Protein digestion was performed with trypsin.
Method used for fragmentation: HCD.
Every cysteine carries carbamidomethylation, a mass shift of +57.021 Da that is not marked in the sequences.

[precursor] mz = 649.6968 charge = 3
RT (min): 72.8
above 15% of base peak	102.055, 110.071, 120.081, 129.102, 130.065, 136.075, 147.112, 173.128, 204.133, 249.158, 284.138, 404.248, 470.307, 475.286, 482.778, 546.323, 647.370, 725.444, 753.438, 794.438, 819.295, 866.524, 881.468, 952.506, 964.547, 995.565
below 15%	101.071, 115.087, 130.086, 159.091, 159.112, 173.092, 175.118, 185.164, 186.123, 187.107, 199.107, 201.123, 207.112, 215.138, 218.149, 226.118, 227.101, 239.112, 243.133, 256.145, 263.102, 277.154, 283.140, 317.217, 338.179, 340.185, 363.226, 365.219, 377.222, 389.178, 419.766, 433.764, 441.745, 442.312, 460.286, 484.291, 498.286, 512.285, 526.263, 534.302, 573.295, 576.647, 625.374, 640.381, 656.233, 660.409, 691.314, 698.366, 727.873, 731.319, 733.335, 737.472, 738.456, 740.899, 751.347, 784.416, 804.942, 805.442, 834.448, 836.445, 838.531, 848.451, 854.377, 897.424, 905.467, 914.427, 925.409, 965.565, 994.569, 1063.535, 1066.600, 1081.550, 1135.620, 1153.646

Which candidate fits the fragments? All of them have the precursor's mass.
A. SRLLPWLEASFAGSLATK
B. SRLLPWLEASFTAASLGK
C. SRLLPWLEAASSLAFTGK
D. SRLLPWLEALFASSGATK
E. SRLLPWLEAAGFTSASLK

Choice B (SRLLPWLEASFTAASLGK). Matched b and y ions stand at 15 for A, 20 for B, 13 for C, 12 for D and 12 for E.

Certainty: secure, 99%
Fragment assignments: 147.112 y(1); 204.133 y(2); 317.217 y(3); 159.112 y(3)++; 404.248 y(4); 475.286 y(5); 546.323 y(6); 647.370 y(7); 794.438 y(8); 881.468 y(9); 952.506 y(10); 1081.550 y(11); 470.307 b(4); 753.438 b(6); 377.222 b(6)++; 866.524 b(7); 433.764 b(7)++; 995.565 b(8); 498.286 b(8)++; 1066.600 b(9); 129.102 y(1)-H2O; 130.086 y(1)-NH3; 186.123 y(2)-H2O; 187.107 y(2)-NH3; 1063.535 y(11)-H2O; 1135.620 b(10)-H2O; 442.312 a(4); 725.444 a(6); 838.531 a(7); 173.092 TA internal; 173.128 SL-CO internal; 201.123 SL internal; 215.138 LE-CO internal; 243.133 LE internal; 256.145 PW-CO internal; 284.138 PW internal; 526.263 PWLE internal; 102.055 immonium E; 120.081 immonium F; 159.091 immonium W